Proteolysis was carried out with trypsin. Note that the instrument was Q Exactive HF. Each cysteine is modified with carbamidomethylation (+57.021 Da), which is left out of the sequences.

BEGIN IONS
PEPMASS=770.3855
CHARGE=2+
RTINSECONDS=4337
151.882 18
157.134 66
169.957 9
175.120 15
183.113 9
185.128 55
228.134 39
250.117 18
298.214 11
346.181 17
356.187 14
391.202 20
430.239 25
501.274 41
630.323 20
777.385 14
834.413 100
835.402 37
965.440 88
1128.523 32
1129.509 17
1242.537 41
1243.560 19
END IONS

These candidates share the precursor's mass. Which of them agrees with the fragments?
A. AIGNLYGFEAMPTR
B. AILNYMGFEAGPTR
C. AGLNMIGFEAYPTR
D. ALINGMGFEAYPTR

The answer is AILNYMGFEAGPTR, option B.

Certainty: 0.99
Peak assignments:
| m/z | ion |
|---|---|
| 834.413 | y(8) |
| 965.440 | y(9) |
| 157.134 | a(2) |
| 185.128 | b(2) |
| 501.274 | y(5) |
| 1242.537 | y(11) |
| 228.134 | internal-LN |
| 1128.523 | y(10) |
| 430.239 | y(4) |
| 630.323 | y(6) |
| 175.120 | y(1) |
| 777.385 | y(7) |
| 356.187 | y(3)-NH3 |
| 298.214 | b(3) |